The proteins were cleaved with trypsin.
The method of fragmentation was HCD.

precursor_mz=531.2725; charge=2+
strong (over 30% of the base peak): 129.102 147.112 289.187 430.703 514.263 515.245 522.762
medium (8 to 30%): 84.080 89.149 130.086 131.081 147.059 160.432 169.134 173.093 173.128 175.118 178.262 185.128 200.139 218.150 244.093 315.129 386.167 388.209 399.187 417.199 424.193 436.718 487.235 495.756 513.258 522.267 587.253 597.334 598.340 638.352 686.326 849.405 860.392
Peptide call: ATNHYVSAAK
Match confidence: very high, 99%
Next best: none found
Mods: none; Formula: C46H72N14O15; Mass error: +0.3 ppm; Intensity explained: 44%; Neutral mass: 1060.530 Da; Residues whose order the peaks leave open: none
Explained peaks: imm K-17 84.080, y(1)-18 129.102, y(1)-17 130.086, y(1) 147.112, b(2) 173.093, y(2)-18 200.139, y(2) 218.150, y(3) 289.187, y(7)(2+) 388.209, b(4) 424.193, y(8)-17(2+) 436.718, y(9)-17(2+) 487.235, y(9)(2+) 495.756, precursor-18(2+) 522.267, precursor-17(2+) 522.762, b(5) 587.253, y(6) 638.352, b(6) 686.326